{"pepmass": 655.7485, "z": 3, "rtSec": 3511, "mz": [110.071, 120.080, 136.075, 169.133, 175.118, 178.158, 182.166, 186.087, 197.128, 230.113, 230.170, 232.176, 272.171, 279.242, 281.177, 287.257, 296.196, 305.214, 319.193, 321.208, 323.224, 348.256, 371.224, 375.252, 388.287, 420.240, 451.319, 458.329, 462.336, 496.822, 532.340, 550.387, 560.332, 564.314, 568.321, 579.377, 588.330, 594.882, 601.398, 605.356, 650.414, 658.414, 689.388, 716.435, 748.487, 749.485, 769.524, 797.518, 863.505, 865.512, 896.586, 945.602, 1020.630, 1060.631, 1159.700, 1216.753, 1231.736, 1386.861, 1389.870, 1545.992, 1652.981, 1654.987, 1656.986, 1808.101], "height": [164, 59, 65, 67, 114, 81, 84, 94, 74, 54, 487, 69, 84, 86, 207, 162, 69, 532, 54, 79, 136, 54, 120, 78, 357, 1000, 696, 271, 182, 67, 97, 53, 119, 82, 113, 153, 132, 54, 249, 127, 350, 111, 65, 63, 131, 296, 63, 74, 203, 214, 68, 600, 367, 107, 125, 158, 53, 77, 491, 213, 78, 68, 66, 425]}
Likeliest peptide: (tmtpro)-DPAK(tmtpro)PVVAQK(tmtpro)
Confidence in the match: high, 99%
Formula: C71[13C]21H156N16[15N]6O23
Calculated mass: 1964.2240 Da
Neutral mass: 1964.224 Da
Order taken from the database: P2-A3, P5-V6
Identified fragments: b1 = 420.240, y1 = 451.319, y6 = 945.602, intact tag = 305.214, b4 = 1020.630, y3 = 650.414, y4 = 749.485, int. PAK(tmtpro) = 601.398, y9 = 1545.992, b6 = 1216.753, y2 = 579.377, b3 = 588.330, a3 = 560.332, b7^2 = 658.414, b8 = 1386.861, int. PAK(tmtpro)PV = 797.518, int. PVV = 296.196, int. PAK(tmtpro)PVV = 896.586

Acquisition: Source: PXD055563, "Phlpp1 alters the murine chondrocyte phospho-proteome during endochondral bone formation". This sample is of Mus musculus origin. Experimental condition: material: chondrocytes; extract: total protein (unenriched); fraction: 12. Peptides were produced with trypsin as the protease. Note that the instrument was Orbitrap Fusion Lumos.